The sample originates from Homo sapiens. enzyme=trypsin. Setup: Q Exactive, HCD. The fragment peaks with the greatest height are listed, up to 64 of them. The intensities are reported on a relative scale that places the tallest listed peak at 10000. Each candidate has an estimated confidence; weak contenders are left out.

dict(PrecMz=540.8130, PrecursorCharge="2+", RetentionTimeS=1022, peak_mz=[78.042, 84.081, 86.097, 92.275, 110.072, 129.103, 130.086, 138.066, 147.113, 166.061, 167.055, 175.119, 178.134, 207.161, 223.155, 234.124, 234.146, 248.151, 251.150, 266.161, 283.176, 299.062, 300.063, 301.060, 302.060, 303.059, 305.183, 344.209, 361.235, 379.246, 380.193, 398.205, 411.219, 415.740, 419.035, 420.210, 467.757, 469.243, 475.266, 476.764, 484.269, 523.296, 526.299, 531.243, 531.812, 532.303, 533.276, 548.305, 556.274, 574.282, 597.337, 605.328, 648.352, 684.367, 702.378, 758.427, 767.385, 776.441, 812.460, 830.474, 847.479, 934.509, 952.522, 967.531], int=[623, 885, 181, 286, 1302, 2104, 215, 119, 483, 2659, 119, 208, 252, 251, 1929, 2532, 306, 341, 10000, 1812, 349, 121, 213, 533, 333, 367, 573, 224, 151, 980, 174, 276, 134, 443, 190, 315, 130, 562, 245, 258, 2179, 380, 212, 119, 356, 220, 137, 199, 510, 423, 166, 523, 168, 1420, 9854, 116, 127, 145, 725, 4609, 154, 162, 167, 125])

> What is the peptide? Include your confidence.
  LHKPGKDASK: confident

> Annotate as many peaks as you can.
84.081 imm. K-NH3
86.097 imm. L/I
110.072 imm. H
129.103 y1-H2O
130.086 y1-NH3
147.113 y1
223.155 a2
234.146 y2
251.150 b2
266.161 internal HK
283.176 internal KPG
305.183 y3
361.235 b3-H2O
379.246 b3
398.205 internal PGKD
415.740 y8++
420.210 y4
467.757 b9++
469.243 internal PGKDA
475.266 y9-H2O++
484.269 y9++
531.812 precursor-H2O++
532.303 precursor-NH3++
548.305 y5
556.274 internal PGKDAS
605.328 y6
684.367 y7-H2O
702.378 y7
758.427 b7-H2O
776.441 b7
812.460 y8-H2O
830.474 y8
847.479 b8
934.509 b9
967.531 y9